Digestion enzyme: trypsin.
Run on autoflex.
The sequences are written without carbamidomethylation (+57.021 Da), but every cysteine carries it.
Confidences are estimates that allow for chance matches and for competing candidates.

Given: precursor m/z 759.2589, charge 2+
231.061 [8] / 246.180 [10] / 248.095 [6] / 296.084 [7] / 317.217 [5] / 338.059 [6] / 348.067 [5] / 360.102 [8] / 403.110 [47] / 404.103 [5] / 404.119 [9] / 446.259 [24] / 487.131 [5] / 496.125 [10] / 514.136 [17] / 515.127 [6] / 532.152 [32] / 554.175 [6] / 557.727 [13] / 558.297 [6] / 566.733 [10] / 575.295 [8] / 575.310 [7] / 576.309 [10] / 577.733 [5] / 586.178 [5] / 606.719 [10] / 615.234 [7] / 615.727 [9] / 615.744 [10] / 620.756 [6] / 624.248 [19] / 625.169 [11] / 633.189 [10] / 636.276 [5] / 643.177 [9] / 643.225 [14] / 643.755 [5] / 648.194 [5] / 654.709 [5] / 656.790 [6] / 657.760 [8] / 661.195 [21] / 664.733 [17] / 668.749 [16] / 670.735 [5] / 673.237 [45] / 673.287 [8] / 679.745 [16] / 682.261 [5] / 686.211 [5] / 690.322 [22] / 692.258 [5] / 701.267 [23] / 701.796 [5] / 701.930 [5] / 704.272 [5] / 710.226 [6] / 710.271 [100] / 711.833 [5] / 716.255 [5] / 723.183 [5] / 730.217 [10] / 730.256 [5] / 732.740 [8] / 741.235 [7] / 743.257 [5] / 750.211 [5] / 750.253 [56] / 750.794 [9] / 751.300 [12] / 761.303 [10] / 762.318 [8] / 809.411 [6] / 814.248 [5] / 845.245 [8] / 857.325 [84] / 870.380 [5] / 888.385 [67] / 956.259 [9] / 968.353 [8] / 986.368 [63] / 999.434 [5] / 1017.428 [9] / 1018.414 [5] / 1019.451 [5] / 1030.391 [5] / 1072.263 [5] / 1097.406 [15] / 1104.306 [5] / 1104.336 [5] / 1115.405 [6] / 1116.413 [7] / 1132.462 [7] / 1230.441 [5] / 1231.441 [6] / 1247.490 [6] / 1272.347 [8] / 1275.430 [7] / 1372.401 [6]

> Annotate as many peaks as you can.
int. DD 231.06
y2+ 246.18
y3+ 317.22
int. DDE 360.10
b4+ 403.11
y4+ 446.26
b5-H2O+ 514.14
b5+ 532.15
y10-H3PO4++ 566.73
y5+ 575.31
y10-H2O++ 606.72
y10++ 615.73
y11-H3PO4++ 624.25
b6-H2O+ 643.18
b6+ 661.20
y11-NH3++ 664.73
y11++ 673.24
y6+ 690.32
prec-H3PO4++ 710.27
b7-H3PO4+ 730.22
prec-H2O++ 750.25
b8-H3PO4+ 845.25
y7+ 857.33
y8-H3PO4+ 888.39
y8-H2O+ 968.35
y8+ 986.37
y9-H3PO4+ 1017.43
b9+ 1072.26
y9-H2O+ 1097.41
y9+ 1115.41
y9+ M+1 1116.41
y10-H3PO4+ 1132.46
y10+ 1230.44
y10+ M+1 1231.44
y11-H3PO4+ 1247.49
b11+ 1272.35

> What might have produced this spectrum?
* GDDDEES[Phospho]DEEAVK (prob. 0.99)

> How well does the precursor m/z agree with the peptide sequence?
By calculation the m/z is 759.2618, which means an error of -3.8 ppm.